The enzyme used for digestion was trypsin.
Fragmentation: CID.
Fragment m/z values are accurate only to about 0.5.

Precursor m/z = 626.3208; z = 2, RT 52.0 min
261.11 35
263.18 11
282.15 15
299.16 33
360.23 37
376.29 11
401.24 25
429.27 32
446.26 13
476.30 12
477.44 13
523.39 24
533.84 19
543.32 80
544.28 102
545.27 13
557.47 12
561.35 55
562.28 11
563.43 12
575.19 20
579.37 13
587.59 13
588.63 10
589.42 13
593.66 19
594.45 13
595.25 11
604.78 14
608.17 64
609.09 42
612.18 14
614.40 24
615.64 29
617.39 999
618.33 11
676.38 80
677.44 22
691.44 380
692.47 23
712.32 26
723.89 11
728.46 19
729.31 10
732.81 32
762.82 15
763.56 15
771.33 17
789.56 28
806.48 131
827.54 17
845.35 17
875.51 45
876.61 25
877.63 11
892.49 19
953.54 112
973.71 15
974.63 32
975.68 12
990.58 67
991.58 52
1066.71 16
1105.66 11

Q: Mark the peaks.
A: 261.11 -> y2 | 360.23 -> y3 | 523.39 -> y4 | 691.44 -> y6 | 806.48 -> y7 | 953.54 -> y8 | 299.16 -> b3 | 561.35 -> b5 | 991.58 -> b9 | 789.56 -> y7-NH3 | 429.27 -> b4-NH3 | 543.32 -> b5-H2O | 544.28 -> b5-NH3 | 712.32 -> b7-NH3 | 875.51 -> b8-NH3 | 974.63 -> b9-NH3 | 617.39 -> precursor-H2O++ | 545.27 -> b5-NH3 isotope | 562.28 -> b5 isotope | 692.47 -> y6 isotope | 876.61 -> b8-NH3 isotope | 975.68 -> b9-NH3 isotope

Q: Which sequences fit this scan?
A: QGLFDPAYVNK [firm]